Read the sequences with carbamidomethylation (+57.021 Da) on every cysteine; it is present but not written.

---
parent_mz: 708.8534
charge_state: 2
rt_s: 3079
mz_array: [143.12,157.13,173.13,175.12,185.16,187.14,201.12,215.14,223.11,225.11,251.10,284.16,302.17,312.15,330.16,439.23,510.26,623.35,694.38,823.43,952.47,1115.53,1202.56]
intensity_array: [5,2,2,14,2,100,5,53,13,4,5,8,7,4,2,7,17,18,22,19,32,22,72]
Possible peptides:
1. TLSYEEALAYTR	0.99
PTMs: none; Elemental formula: C63H97N15O22; Calculated mass: 1415.6933 Da; Precursor error: -0.7 ppm; Share of listed intensity explained: 96%; Cleavages seen: 9 of 11; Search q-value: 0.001; Observed mass: 1415.692 Da; Order not shown by the fragments: T1-L2, Y10-T11
Assigned peaks:
internal LS-CO: 173.13
y1: 175.12
a2: 187.14
internal LS: 201.12
b2: 215.14
internal SY-CO: 223.11
internal SY: 251.10
b3-H2O: 284.16
b3: 302.17
y3: 439.23
y4: 510.26
y5: 623.35
y6: 694.38
y7: 823.43
y8: 952.47
y9: 1115.53
y10: 1202.56

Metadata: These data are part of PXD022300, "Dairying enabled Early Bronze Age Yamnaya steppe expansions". Sample details: organism: Homo sapiens; material: dental calculus (ancient). The protein sample was treated with trypsin for digestion. These spectra were measured on Q Exactive HF.